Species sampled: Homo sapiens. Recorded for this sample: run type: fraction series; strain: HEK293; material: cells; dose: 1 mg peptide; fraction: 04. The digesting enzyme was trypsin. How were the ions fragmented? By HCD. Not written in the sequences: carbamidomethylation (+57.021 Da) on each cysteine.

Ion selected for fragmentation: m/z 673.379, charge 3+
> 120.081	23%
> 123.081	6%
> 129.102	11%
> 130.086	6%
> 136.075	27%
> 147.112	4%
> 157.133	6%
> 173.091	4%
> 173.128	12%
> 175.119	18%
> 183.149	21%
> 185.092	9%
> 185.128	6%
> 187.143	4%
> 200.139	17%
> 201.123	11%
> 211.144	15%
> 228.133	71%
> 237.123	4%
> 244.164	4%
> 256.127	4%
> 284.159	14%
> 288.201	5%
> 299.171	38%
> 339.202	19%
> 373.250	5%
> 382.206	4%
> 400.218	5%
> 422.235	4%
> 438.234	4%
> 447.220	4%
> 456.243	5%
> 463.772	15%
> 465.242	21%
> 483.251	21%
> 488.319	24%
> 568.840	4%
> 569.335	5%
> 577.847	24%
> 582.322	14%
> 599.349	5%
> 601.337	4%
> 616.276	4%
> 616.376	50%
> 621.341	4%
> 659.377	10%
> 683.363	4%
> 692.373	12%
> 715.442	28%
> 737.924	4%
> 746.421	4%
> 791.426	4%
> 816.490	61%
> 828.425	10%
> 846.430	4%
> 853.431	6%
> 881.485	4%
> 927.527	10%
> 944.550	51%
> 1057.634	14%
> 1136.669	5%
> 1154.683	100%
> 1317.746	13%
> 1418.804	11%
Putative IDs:
- [Carbamyl]-AIATTVTYPLQTVQSILR - high
Modified residues: carbamylation on the N-terminus | Elemental formula: C90H152N24O28 | Calculated mass: 2017.1208 Da | Backbone bonds with an ion: 14 of 17 | Protein: Peroxisomal membrane protein PMP34 (SLC25A17, O43808) | Residues: 214-231 | Measured neutral mass: 2017.115 Da | Residues the ladder does not order: A1-I2, T5-V6, S15-I16
Matched peaks:
> 120.081	23% <none>
> 123.081	6% <none>
> 129.102	11% <none>
> 130.086	6% <none>
> 136.075	27% <imm Y>
> 147.112	4% <none>
> 157.133	6% <internal IA-CO>
> 173.091	4% <internal AT>
> 173.128	12% <internal TV-CO>
> 175.119	18% <y1>
> 183.149	21% <internal PL-CO>
> 185.092	9% <none>
> 185.128	6% <internal IA>
> 187.143	4% <none>
> 200.139	17% <a2>
> 201.123	11% <internal TV>
> 211.144	15% <internal PL>
> 228.133	71% <b2>
> 237.123	4% <none>
> 244.164	4% <none>
> 256.127	4% <none>
> 284.159	14% <none>
> 288.201	5% <y2>
> 299.171	38% <b3>
> 339.202	19% <internal PLQ>
> 373.250	5% <none>
> 382.206	4% <b4-H2O>
> 400.218	5% <b4>
> 422.235	4% <none>
> 438.234	4% <none>
> 447.220	4% <none>
> 456.243	5% <none>
> 463.772	15% <y8-H2O 2+>
> 465.242	21% <none>
> 483.251	21% <b5-H2O>
> 488.319	24% <y4>
> 568.840	4% <y10-H2O 2+>
> 569.335	5% <y10-NH3 2+>
> 577.847	24% <y10 2+>
> 582.322	14% <b6-H2O>
> 599.349	5% <y5-NH3>
> 601.337	4% <none>
> 616.276	4% <none>
> 616.376	50% <y5>
> 621.341	4% <none>
> 659.377	10% <y11 2+>
> 683.363	4% <b7-H2O>
> 692.373	12% <none>
> 715.442	28% <y6>
> 737.924	4% <none>
> 746.421	4% <none>
> 791.426	4% <none>
> 816.490	61% <y7>
> 828.425	10% <none>
> 846.430	4% <b8-H2O>
> 853.431	6% <none>
> 881.485	4% <none>
> 927.527	10% <y8-NH3>
> 944.550	51% <y8>
> 1057.634	14% <y9>
> 1136.669	5% <y10-H2O>
> 1154.683	100% <y10>
> 1317.746	13% <y11>
> 1418.804	11% <y12>